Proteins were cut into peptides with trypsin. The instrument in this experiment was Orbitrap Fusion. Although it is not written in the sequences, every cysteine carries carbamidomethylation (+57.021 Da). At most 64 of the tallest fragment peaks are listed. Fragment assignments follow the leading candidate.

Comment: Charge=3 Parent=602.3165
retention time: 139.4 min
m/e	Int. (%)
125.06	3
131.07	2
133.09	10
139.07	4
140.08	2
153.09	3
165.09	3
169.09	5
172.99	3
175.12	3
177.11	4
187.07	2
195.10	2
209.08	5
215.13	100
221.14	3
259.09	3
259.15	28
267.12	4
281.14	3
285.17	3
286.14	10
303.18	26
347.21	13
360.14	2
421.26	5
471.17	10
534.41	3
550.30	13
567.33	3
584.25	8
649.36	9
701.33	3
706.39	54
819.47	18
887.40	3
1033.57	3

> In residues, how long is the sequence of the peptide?
16 amino acid residues.

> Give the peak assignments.
y1 (175.12) | VAD internal (286.14) | b3 (360.14) | y3 (421.26) | b4-H2O (471.17) | y4 (550.30) | b5-H2O (584.25) | y5 (649.36) | b6 (701.33) | y6 (706.39) | y7 (819.47) | b8 (887.40) | y9 (1033.57)

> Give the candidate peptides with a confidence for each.
#1 ETEEIVADVLGVEVFR, 99%

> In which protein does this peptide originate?
Eukaryotic translation initiation factor 6 (EIF6, A8HUE0), residues 124 to 139.

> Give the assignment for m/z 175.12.
That's y1 at m/z 175.12, in other words the last residue (R), charge 1+.

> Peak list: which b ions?
b3, b6 and b8.